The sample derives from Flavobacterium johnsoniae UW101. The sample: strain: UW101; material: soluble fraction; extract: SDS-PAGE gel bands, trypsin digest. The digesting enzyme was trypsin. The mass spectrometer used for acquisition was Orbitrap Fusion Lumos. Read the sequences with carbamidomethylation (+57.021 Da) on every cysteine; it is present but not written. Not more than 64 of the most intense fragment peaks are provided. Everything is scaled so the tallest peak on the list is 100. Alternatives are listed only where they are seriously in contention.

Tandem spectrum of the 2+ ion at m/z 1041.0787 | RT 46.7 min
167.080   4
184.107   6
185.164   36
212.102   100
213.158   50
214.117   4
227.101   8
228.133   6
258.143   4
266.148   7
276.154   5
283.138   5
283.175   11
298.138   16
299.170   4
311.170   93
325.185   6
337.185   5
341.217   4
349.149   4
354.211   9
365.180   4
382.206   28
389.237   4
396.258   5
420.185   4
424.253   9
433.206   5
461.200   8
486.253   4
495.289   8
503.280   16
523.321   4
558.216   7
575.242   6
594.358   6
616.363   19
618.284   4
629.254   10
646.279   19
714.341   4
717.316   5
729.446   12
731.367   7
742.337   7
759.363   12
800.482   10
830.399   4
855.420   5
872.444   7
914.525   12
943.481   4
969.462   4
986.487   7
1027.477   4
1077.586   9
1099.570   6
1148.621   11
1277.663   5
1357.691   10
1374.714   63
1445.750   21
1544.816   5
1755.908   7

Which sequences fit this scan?
1) IVIPNVAPEAYNALLNLEK	high, 99%

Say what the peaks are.
y2 276.154
y3 389.237
y4 503.280
y5 616.363
y6 729.446
y7 800.482
y8 914.525
y9 1077.586
y10 1148.621
y11 1277.663
y12 1374.714
y13 1445.750
y14 1544.816
y16 1755.908
b2 213.158
y2-H2O 258.143
y4-NH3 486.253
y12-NH3 1357.691
a2 185.164
int APE 298.138
int NAL 299.170
int PNV 311.170
int IPN 325.185
int LLN 341.217
int AYN 349.149
int PNVA 382.206
int AYNA 420.185
int VIPN 424.253
int PEAY 461.200
int PEAYN 575.242
int PEAYNA 646.279

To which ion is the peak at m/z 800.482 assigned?
m/z 800.482 is due to y7, that is, the last 7 residues (ALLNLEK), charge 1+.

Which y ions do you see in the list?
y2, y3, y4, y5, y6, y7, y8, y9, y10, y11, y12, y13, y14 and y16.

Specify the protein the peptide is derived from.
Alkylhydroperoxidase like protein, AhpD family (Fjoh_0029, A5FP06), residues 5 to 23.